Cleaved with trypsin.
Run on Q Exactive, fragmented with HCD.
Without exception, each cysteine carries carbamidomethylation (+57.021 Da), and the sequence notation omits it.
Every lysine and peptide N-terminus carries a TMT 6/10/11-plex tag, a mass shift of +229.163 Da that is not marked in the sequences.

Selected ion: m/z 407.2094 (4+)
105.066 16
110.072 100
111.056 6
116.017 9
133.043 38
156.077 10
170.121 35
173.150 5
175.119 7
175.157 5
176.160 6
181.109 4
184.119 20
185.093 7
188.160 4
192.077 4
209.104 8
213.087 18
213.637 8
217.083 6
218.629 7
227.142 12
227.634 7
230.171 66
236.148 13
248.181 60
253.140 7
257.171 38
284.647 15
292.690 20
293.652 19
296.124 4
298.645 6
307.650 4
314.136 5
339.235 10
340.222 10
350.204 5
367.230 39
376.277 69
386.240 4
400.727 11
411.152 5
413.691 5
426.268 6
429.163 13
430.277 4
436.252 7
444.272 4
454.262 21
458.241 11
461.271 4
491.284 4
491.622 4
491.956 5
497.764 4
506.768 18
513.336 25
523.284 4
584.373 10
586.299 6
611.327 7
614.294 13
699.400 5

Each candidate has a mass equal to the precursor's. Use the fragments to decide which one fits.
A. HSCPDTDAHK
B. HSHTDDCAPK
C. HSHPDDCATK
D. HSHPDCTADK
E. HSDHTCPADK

Pick A, HSCPDTDAHK.

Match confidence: confident
Fragment assignments:
110.072 → H immonium
133.043 → C(cam) immonium
181.109 → internal-AH-28
184.119 → b1^2
185.093 → internal-PD-28
209.104 → internal-AH
213.087 → internal-PD
217.083 → internal-DT
218.629 → b2-18^2
227.634 → b2^2
230.171 → cleaved tag
257.171 → y2^2
292.690 → y3^2
296.124 → internal-PDT-18
298.645 → b3-18^2
307.650 → b3^2
314.136 → internal-PDT
339.235 → a1
350.204 → y4^2
367.230 → b1
376.277 → y1
400.727 → y5^2
413.691 → b5^2
426.268 → a2
429.163 → internal-PDTD
436.252 → b2-18
454.262 → b2
458.241 → y6^2
497.764 → y7-18^2
506.768 → y7^2
513.336 → y2
584.373 → y3
586.299 → a3
614.294 → b3
699.400 → y4